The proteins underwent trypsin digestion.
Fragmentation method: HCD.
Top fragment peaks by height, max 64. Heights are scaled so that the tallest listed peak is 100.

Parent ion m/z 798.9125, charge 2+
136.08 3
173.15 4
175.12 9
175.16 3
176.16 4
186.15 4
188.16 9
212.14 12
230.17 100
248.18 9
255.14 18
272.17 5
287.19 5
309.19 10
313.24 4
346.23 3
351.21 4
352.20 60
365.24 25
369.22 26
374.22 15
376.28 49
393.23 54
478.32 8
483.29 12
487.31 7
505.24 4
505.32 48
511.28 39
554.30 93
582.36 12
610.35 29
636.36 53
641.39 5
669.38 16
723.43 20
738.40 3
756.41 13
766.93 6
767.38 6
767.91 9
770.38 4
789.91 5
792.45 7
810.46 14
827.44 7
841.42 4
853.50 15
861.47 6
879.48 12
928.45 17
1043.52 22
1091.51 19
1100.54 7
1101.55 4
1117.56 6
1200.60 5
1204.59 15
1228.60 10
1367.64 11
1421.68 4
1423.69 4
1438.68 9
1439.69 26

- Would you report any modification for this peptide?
  Yes: a TMT 6/10/11-plex tag on the N-terminus.

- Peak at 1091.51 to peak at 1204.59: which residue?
  Peak-to-peak difference 113.08; matches leucine or isoleucine (L/I), residue mass 113.08.

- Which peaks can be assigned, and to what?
  175.12 [y1 +R] | 272.17 [y2 +P] | 369.22 [y3 +P] | 554.30 [y5 +GQ] | 770.38 [y7 +TD] | 841.42 [y8 +A] | 928.45 [y9 +S] | 1091.51 [y10 +Y] | 1204.59 [y11 +L] | 393.23 [b1 +[TMT6plex]-Y] | 669.38 [b3 +LY] | 756.41 [b4 +S] | 827.44 [b5 +A] | 1043.52 [b7 +TD] | 1100.54 [b8 +G] | 1228.60 [b9 +Q] | 255.14 [y2-NH3] | 351.21 [y3-H2O] | 352.20 [y3-NH3] | 738.40 [b4-H2O] | 365.24 [a1] | 478.32 [a2] | 641.39 [a3] | 1200.60 [a9] | 789.91 [prec-H2O²⁺] | 136.08 [imm(Y)] | 230.17 [cleaved tag]

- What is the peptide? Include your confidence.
  [TMT6plex]-YLYSATDGQPPR, probability 0.99

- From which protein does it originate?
  Chondroitin sulfate synthase 1 (Chsy1, Q6ZQ11, Mus musculus), residues 382 to 393.

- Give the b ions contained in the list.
  b1, b3, b4, b5, b7, b8 and b9.

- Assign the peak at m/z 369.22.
  Ion y3 is the peak at m/z 369.22: the last 3 residues (PPR), charge 1+.

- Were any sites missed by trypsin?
  None were missed.